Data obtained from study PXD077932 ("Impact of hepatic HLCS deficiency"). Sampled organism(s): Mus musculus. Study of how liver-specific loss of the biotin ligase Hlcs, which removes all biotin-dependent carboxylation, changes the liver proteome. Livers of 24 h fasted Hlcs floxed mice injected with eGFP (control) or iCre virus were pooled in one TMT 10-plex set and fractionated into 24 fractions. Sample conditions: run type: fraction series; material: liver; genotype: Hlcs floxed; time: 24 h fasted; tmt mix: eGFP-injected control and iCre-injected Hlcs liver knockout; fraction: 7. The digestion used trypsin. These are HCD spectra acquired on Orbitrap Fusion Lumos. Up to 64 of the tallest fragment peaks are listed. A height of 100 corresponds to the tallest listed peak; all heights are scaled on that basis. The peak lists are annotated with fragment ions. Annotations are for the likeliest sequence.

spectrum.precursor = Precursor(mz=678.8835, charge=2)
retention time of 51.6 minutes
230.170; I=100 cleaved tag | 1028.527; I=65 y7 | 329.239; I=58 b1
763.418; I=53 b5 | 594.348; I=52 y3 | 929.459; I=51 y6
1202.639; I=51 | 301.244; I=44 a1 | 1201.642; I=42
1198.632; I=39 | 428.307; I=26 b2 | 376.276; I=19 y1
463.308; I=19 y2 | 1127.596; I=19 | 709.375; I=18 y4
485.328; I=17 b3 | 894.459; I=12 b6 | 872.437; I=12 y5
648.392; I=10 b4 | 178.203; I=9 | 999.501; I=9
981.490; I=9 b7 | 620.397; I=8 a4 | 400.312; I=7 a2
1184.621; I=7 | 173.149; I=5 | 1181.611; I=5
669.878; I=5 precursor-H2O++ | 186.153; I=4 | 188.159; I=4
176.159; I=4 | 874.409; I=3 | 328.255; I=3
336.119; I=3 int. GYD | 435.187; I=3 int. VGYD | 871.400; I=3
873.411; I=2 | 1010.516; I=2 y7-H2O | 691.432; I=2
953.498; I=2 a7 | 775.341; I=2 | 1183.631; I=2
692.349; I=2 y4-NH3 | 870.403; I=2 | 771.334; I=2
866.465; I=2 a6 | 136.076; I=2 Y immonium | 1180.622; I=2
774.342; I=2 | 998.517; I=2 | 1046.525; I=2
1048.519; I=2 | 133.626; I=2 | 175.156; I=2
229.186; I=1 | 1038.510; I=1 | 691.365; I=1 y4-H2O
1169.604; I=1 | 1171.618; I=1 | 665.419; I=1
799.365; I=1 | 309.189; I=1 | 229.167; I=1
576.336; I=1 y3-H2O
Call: [TMT6plex]-VVGYDMSK[TMT6plex] (99%)
Modified residues: a TMT 6/10/11-plex tag on the N-terminus and a TMT 6/10/11-plex tag on K8
Explained intensity: 71%
Bond coverage: 7 of 7
Precursor neutral mass: 1355.752 Da
Order not fixed by the main ion series: none